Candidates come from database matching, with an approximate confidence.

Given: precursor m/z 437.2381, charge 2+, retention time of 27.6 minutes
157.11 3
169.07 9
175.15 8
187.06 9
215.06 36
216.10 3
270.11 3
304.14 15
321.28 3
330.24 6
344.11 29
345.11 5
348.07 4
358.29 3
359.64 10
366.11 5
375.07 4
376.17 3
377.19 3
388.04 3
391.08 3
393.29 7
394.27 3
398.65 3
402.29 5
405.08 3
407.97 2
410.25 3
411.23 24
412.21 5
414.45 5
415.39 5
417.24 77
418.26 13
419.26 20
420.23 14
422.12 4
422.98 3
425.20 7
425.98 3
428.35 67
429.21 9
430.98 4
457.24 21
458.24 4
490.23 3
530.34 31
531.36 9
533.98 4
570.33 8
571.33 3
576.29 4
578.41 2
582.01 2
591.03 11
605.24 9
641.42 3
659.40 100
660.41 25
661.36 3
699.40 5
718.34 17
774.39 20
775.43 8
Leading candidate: VDEIIER - 50%; or VDELIER - 50%
Leucine and isoleucine cannot be told apart here.
Measured neutral mass: 872.462 Da
What each peak is for the first candidate: 175.15 (y1+), 304.14 (y2+), 417.24 (y3+), 530.34 (y4+), 659.40 (y5+), 774.39 (y6+), 215.06 (b2+), 344.11 (b3+), 457.24 (b4+), 570.33 (b5+), 699.40 (b6+), 157.11 (y1-H2O+), 641.42 (y5-H2O+), 187.06 (a2+), 428.35 (p-H2O++), 418.26 (y3+ M+1), 458.24 (b4+ M+1), 531.36 (y4+ M+1), 571.33 (b5+ M+1), 660.41 (y5+ M+1), 775.43 (y6+ M+1)

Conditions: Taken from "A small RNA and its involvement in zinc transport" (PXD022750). Sample organism: Haloferax volcanii. The study characterises the small RNA s479 of the halophilic archaeon Haloferax volcanii by comparing a s479 deletion strain with the wild type. Triplicate cultures of each strain were split into cytosolic and membrane fractions, and each fraction was analysed by label-free GeLC-MS/MS to find proteins under s479 control. The sample: strain: H66; genotype: wild type; material: cells; extract: cytosolic fraction; medium: Hv-Ca medium with uracil; time: exponential phase (OD650 0.6-0.74). Enzyme: trypsin. Instrument: LTQ Orbitrap Velos (fragmentation by CID). The fragment scans are low resolution (about ±0.5 m/z).